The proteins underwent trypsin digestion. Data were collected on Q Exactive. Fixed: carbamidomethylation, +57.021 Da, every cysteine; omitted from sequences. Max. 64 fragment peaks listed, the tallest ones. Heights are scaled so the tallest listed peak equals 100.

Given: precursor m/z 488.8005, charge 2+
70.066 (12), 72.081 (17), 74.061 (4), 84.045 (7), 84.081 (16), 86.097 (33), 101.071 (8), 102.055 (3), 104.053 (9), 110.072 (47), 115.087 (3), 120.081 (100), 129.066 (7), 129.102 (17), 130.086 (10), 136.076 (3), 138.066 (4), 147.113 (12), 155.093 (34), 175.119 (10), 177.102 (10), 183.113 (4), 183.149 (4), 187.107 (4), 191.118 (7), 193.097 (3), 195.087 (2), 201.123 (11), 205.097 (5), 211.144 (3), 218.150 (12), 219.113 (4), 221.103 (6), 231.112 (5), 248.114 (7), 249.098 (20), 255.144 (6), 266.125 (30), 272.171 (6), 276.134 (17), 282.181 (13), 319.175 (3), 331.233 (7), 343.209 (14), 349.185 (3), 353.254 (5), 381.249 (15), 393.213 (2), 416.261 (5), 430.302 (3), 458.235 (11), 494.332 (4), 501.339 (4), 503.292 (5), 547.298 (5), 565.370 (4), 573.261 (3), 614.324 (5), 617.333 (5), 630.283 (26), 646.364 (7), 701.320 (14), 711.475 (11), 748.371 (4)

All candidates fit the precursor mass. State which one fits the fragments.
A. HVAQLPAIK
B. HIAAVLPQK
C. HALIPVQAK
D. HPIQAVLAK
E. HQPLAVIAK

Option E.

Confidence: near certain, 99%
Fragment assignments: Imm-H (110.072), Imm-L/I (86.097), b2 (266.125), b2-NH3 (249.098), Imm-V (72.081), y1-H2O (129.102), Imm-K-NH3 (84.081), internal PLAV (381.249), internal PLA (282.181), Imm-P (70.066), y1 (147.113), y2 (218.150), y7 (711.475), y2-NH3 (201.123), y1-NH3 (130.086), Imm-Q (101.071), Imm-Q-NH3 (84.045), b2-H2O (248.114), y3 (331.233), b6 (646.364), b5 (547.298), internal PLAVI (494.332), y5 (501.339), internal PLAVIA (565.370), y4 (430.302)